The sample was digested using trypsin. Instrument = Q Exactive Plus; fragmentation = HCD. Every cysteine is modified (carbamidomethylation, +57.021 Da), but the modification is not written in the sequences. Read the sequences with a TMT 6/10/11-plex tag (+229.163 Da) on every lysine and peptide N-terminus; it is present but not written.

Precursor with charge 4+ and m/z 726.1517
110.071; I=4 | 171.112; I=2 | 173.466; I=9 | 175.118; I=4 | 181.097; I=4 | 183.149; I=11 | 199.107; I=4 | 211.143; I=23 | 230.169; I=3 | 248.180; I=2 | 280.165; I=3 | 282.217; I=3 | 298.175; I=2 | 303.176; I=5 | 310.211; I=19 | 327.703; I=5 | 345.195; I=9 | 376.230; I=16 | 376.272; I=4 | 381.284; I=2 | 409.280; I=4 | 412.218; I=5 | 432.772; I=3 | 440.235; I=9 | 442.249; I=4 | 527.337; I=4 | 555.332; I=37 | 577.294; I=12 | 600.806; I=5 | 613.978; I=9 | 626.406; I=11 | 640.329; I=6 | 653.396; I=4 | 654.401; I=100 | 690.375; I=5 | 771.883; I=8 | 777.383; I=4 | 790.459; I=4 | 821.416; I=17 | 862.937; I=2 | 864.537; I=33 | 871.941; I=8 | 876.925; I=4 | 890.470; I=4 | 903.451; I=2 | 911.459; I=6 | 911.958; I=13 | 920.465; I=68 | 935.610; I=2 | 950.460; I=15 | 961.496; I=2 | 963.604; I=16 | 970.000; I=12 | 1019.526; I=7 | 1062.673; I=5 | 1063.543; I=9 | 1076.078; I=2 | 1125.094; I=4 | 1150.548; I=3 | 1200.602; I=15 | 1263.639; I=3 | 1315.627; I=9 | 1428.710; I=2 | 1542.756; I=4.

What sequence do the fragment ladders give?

The precursor sits at m/z 726.1517 with charge 4+, so the neutral mass is 2900.578 Da.

y ladder from the C-terminus, baseline water + proton = 19.018:
y1 175.118: +156.100 = R
y2 303.176: +128.058 = Q
y3 440.235: +137.059 = H
y4 577.294: +137.059 = H
y5 690.375: +113.081 = L/I
y6 821.416: +131.041 = M
y7 950.460: +129.044 = E
y8 1063.543: +113.083 = L/I
y9 1200.602: +137.059 = H
y10 1315.627: +115.025 = D
y11 1428.710: +113.083 = L/I
y12 1542.756: +114.046 = N
Taking the last y ion from MH+ leaves 1358.83 = a gap that this step does not resolve

The b series is read from the N-terminus and starts from a proton (1.007):
b1 345.195: +344.188 = D with the terminal +229.16
b2 442.249: +97.054 = P
b3 555.332: +113.083 = L/I
b4 654.401: +99.069 = V
b6 864.537: +210.136 = a gap, perhaps L/I + P
b7 963.604: +99.067 = V
b8 1062.673: +99.069 = V

The complement of y 1542.756 lies 297.16 from b 1062.673: a gap that this step does not resolve

What the steps support is DPLV<gap 210.136>VV<gap 297.16>NLDHLEMLHHQR; they leave the rest open. L stands for leucine or isoleucine, which have the same mass.

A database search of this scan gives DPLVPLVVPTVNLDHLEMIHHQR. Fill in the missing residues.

- PL: calculated 210.137, observed 210.136
- PTV: calculated 297.169, observed 297.16
Whole peptide: calculated 2900.590 Da, measured 2900.578.

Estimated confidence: confident
Matched peaks: 654.40 (b4); 920.47 (y15²⁺); 555.33 (b3); 864.54 (b6); 211.14 (int(PL)); 310.21 (int(PLV)); 821.42 (y6); 963.60 (b7); 1200.60 (y9); 950.46 (y7); 911.96 (y15-NH3²⁺); 970.00 (y16²⁺); 577.29 (y4); 183.15 (int(PL-CO)); 626.41 (a4); 1063.54 (y8); 440.24 (y3); 345.20 (b1); 1315.63 (y10); 613.98 (y15³⁺); 871.94 (y14²⁺); 771.88 (y12²⁺); 1019.53 (y17²⁺); 911.46 (y15-H2O²⁺); 640.33 (int(PTVNLD)); 600.81 (y9²⁺); 1062.67 (b8); 303.18 (y2); 412.22 (int(PTVN)); 690.38 (y5); 527.34 (a3); 175.12 (y1); 442.25 (b2); 409.28 (int(VPLV)); 199.11 (int(PT)); 1542.76 (y12); 181.10 (int(PT-H2O)); 110.07 (immonium H); 280.17 (int(VPT-H2O)); 230.17 (tag ion); 862.94 (y14-H2O²⁺); 171.11 (int(PT-CO)); 935.61 (a7); 1076.08 (y18²⁺); 298.18 (int(VPT)); 1428.71 (y11)